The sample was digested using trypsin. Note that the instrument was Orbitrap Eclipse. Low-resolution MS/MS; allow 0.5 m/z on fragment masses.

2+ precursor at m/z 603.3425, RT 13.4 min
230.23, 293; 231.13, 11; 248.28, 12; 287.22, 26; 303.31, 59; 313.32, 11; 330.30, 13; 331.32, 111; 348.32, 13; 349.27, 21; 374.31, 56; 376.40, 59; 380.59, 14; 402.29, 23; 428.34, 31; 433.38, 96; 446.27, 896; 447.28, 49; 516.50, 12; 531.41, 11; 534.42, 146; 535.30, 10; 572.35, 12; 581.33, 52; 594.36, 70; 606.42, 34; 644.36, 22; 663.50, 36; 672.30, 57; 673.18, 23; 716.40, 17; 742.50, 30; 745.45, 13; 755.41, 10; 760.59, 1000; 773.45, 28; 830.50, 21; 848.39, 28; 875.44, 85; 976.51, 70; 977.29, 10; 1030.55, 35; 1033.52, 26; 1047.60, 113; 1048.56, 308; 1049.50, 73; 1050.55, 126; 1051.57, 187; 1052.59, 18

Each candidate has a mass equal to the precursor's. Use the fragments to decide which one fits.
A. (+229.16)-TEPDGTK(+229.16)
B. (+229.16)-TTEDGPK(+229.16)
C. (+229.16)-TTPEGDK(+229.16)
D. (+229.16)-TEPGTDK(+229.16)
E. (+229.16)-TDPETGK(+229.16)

Best fit: E
Matched fragment ions of the b and y series: 6 for A, 4 for B, 4 for C, 4 for D and 12 for E.

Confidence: 0.99
Peak assignments: 760.59 y5; 446.27 b2; 534.42 y3; 331.32 b1; 433.38 y2; 875.44 y6; 303.31 a1; 376.40 y1; 672.30 b4; 447.28 b2 isotope; 663.50 y4; 428.34 b2-H2O; 742.50 y5-H2O; 773.45 b5; 673.18 b4 isotope; 644.36 a4; 830.50 b6; 535.30 y3 isotope; 755.41 b5-H2O